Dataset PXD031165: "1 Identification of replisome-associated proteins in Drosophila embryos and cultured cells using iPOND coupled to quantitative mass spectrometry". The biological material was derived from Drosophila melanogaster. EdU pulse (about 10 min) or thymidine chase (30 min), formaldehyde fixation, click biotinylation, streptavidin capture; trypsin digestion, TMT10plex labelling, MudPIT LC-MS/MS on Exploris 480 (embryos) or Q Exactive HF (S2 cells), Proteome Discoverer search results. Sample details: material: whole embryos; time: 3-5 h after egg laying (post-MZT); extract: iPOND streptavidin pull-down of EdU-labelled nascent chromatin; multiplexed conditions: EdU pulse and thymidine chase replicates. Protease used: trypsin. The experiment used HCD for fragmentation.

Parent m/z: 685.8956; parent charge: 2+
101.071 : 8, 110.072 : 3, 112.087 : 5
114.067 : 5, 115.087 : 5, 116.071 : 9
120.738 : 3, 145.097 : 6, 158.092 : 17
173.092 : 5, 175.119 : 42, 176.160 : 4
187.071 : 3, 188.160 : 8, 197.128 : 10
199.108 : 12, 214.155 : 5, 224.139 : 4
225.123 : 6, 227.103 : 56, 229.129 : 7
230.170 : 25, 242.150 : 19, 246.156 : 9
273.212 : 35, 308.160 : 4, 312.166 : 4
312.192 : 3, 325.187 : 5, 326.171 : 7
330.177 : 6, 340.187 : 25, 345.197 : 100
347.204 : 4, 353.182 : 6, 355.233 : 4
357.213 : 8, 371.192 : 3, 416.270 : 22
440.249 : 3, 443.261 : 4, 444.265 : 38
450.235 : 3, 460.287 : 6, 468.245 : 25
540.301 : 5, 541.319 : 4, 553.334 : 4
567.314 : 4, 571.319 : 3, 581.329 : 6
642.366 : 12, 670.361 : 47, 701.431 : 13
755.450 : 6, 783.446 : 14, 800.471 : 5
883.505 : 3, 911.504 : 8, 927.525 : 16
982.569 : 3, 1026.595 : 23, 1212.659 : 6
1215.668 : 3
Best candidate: (tmt)-DVPELQLTAR
Conf.: very strong
Competing matches: none close
Modified residues: a TMT 6/10/11-plex tag on the N-terminus
Formula: C57[13C]4H104N15[15N]O19
Theoretical neutral mass: 1369.7768 Da
Mass error: -0.1 ppm
Bonds covered: 9 of 9
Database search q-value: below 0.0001
From protein: Origin recognition complex subunit 5 (Orc5, Q24169)
Location: 243-252
Organism: Drosophila melanogaster
Measured neutral mass: 1369.777 Da
Order not fixed by the main ion series: none
Assignments: 175.119 y1; 246.156 y2; 347.204 y3; 460.287 y4; 701.431 y6; 927.525 y8; 1026.595 y9; 345.197 b1; 444.265 b2; 541.319 b3; 670.361 b4; 783.446 b5; 911.504 b6; 158.092 y1-NH3; 229.129 y2-NH3; 330.177 y3-NH3; 443.261 y4-NH3; 571.319 y5-NH3; 416.270 a2; 642.366 a4; 755.450 a5; 883.505 a6; 145.097 int. TA-CO; 173.092 int. TA; 197.128 int. VP; 199.108 int. PE-CO; 214.155 int. LQ-CO; 227.103 int. PE; 242.150 int. LQ; 308.160 int. VPE-H2O; 326.171 int. VPE; 340.187 int. PEL; 353.182 int. ELQ-H2O; 355.233 int. LQL; 371.192 int. ELQ; 468.245 int. PELQ; 581.329 int. PELQL; 101.071 immonium Q; 112.087 immonium R-NH3; 230.170 cleaved tag